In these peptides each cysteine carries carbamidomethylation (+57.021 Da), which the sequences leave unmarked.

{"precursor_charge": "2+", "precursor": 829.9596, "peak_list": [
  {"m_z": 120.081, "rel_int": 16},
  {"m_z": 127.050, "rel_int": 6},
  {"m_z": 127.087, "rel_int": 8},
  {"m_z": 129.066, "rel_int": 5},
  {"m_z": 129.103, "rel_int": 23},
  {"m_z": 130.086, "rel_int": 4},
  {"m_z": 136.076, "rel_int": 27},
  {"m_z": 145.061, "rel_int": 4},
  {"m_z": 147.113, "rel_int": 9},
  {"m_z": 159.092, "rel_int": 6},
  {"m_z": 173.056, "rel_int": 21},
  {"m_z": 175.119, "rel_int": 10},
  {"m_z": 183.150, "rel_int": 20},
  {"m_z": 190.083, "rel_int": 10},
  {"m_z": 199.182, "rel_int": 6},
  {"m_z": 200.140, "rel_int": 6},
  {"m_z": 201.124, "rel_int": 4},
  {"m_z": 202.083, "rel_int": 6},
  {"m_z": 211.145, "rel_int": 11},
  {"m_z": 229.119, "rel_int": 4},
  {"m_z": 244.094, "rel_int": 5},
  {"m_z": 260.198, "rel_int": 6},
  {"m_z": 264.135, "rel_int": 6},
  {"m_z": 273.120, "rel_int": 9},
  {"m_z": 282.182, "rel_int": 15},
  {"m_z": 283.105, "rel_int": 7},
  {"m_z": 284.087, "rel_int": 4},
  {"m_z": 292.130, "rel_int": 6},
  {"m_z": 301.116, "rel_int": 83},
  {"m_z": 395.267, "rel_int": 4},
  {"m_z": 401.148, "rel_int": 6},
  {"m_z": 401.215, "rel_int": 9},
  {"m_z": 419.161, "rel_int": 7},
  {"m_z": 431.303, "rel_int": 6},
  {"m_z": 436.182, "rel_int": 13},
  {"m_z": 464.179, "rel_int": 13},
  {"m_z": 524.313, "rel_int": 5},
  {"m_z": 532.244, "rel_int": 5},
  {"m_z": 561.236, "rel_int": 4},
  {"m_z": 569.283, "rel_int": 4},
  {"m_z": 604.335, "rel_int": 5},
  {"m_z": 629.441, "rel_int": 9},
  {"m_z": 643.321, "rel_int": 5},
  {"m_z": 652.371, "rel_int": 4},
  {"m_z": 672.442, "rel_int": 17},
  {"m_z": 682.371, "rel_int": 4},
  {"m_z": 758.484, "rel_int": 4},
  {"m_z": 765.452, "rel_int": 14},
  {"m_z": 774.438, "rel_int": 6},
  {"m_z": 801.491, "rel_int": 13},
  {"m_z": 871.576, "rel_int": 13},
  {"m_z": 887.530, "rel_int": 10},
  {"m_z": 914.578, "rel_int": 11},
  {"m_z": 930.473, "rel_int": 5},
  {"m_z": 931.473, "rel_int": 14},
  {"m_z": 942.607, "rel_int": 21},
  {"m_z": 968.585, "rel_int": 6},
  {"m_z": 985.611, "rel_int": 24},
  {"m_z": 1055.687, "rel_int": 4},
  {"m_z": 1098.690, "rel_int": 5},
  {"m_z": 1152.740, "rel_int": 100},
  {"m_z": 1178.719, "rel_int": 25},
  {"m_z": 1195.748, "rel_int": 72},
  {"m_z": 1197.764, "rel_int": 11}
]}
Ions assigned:
y1 +K 147.113
y2 +L 260.198
y3 +K[Carbamyl] 431.303
y6 +GAL 672.442
y7 +E 801.491
y8 +L 914.578
y9 +A 985.611
y10 +I 1098.690
y11 +P 1195.748
b2 +GD 173.056
b3 +Q 301.116
b4 +Y 464.179
b5 +P 561.236
y1-H2O 129.103
y1-NH3 130.086
y9-NH3 968.585
y11-NH3 1178.719
b3-H2O 283.105
b3-NH3 284.087
a2 145.061
a3 273.120
a4 436.182
int. GA 129.066
int. PI-CO 183.150
int. PI 211.145
int. DQ 244.094
int. QY-CO 264.135
int. PIA 282.182
int. QY 292.130
int. PIAL 395.267
int. PIALE 524.313
Imm-Y 136.076
Ranking:
1. GDQYPIALEGALK[Carbamyl]LK - strong, 90%
Modifications: carbamylation on K13
Molecular formula: C75H123N19O23
Calculated monoisotopic mass: 1657.9039 Da
Share of listed intensity explained: 58%
Measured neutral mass: 1657.905 Da
Order taken from the database: G1-D2, G10-L12

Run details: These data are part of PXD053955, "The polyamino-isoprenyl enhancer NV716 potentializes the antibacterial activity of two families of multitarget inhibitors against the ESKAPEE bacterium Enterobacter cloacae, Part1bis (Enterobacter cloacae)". The sample was sourced from Enterobacter cloacae. The sample: strain: ATCC 23355; material: cell lysate; extract: streptavidin enrichment of click-labelled proteins. Protease: trypsin. Measured on Q Exactive Plus. Note that fragments of known charge are reported as if singly charged.